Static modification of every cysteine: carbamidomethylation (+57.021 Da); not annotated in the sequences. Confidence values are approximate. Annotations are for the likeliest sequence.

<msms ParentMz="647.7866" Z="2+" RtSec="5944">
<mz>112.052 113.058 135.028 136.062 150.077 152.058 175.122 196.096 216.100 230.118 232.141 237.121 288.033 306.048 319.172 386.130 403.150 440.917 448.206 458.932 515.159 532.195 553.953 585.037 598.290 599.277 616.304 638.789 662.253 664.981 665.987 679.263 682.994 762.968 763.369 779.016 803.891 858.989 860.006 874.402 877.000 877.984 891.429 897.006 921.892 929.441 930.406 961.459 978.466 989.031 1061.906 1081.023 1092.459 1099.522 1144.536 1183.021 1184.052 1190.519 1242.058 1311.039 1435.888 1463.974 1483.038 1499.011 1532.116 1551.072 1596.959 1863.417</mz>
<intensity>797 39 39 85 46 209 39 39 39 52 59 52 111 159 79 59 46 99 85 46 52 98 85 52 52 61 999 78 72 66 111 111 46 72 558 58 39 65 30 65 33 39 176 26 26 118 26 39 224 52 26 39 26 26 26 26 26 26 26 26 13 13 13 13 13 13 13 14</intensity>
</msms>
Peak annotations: y1 (175.122), y2 (232.141), y3 (319.172), b4-H2O (386.130), b5 (532.195), y6-H2O (598.290), y6-NH3 (599.277), y6 (616.304), precursor-H2O++ (638.789), b6-NH3 (662.253), b6 (679.263), y7 (763.369), y8-NH3 (874.402), y8 (891.429), y9 (978.466)
Proposed peptide: DSNSQFPAESGR
Confidence: confident, 99%
Mods: none
Elemental formula: C52H79N17O22
Precursor error: +0.1 ppm
Explained intensity: 45%
Neutral mass: 1293.559 Da

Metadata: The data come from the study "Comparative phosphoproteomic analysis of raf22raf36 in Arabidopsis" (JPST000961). Organism(s): Arabidopsis thaliana. Proteins were proteolysed with trypsin. The instrument was TripleTOF 5600.